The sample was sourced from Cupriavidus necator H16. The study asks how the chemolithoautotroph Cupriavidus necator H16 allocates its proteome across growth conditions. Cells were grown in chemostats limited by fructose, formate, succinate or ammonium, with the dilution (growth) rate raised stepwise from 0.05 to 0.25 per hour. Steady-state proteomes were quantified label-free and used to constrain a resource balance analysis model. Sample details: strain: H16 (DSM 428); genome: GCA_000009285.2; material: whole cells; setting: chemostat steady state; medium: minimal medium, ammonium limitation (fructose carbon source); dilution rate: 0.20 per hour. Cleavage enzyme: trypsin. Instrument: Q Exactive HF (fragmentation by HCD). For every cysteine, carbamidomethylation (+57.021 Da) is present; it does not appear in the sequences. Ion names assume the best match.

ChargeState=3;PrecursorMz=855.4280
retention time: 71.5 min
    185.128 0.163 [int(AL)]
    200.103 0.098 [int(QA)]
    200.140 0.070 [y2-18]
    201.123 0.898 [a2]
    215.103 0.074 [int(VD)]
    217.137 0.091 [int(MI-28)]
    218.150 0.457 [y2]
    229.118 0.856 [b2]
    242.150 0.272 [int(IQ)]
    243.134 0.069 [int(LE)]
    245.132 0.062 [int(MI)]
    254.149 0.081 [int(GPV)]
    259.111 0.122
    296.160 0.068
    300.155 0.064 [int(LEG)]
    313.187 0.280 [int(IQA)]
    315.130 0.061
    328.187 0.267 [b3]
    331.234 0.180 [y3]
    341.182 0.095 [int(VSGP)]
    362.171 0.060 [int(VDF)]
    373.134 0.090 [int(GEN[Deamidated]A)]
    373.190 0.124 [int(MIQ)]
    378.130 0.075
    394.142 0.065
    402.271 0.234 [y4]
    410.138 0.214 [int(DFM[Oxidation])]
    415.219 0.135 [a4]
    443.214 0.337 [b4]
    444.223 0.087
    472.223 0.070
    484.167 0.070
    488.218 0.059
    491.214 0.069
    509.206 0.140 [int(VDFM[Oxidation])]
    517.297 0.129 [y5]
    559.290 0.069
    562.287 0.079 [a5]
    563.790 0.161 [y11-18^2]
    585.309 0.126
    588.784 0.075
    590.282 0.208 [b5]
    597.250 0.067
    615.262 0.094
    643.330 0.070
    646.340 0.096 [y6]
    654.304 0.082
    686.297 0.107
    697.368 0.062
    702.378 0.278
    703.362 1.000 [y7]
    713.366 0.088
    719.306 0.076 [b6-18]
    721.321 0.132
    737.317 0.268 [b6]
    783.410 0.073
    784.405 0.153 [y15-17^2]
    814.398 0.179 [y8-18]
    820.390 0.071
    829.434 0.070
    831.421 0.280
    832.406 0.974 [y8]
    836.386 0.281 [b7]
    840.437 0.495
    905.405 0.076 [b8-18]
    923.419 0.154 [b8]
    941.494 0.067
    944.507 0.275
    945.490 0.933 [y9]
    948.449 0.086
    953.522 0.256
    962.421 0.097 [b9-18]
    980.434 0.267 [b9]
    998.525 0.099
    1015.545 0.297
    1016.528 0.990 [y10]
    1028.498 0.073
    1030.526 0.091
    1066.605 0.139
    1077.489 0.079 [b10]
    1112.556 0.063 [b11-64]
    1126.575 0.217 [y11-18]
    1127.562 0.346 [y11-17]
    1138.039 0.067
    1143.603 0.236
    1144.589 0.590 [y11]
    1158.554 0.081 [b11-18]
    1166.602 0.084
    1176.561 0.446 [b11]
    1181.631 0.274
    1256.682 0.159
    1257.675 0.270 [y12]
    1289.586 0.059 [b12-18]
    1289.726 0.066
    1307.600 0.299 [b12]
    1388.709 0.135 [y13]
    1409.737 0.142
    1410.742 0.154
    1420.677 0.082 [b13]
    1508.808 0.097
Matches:
1) DLVDFM[Oxidation]VSGPVMIQALEGEN[Deamidated]AIAK, confident, 99%
PTMs: oxidation on M6 and deamidation on N20 | Calculated mass: 2563.2550 Da | Precursor error: +2.8 ppm | Matched intensity: 72% | Bonds covered: 21 of 23 | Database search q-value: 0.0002 | Protein match: Nucleoside diphosphate kinase (ndk, Q0K958) | Position in protein: 62-85 | Organism: Cupriavidus necator